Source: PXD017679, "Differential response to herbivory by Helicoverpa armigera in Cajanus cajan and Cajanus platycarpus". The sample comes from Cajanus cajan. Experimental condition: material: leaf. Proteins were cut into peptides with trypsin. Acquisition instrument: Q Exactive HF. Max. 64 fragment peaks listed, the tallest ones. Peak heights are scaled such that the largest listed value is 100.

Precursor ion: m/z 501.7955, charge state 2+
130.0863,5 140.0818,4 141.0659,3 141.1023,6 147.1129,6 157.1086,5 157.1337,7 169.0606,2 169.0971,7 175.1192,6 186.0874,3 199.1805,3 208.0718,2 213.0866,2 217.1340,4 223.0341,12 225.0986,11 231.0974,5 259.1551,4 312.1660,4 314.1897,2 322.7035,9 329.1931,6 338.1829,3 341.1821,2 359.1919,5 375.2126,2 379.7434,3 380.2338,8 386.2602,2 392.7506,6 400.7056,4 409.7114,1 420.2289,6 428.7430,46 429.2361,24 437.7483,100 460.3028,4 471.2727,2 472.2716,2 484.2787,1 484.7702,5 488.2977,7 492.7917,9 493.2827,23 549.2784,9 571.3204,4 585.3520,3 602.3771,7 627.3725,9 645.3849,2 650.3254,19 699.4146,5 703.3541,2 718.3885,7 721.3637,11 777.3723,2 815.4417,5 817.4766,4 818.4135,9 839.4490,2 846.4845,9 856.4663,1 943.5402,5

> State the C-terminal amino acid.
K, lysine.

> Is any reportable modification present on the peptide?
None.

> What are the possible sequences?
RFAIRPDK - very high

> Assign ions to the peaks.
130.0863 y1-NH3 | 147.1129 y1 | 314.1897 b5-NH3++ | 322.7035 b5++ | 341.1821 y3-H2O | 359.1919 y3 | 375.2126 b3 | 420.2289 b7-NH3++ | 428.7430 b7++ | 460.3028 a4 | 471.2727 b4-NH3 | 488.2977 b4 | 492.7917 precursor-H2O++ | 493.2827 precursor-NH3++ | 627.3725 b5-NH3 | 699.4146 y6 | 839.4490 b7-NH3 | 846.4845 y7
Likely interfering peptide: ANPATGYPGR (2+), giving 175.1192 y1 | 186.0874 b2 | 329.1931 y3 | 549.2784 y5 | 650.3254 y6 | 721.3637 y7 | 818.4135 y8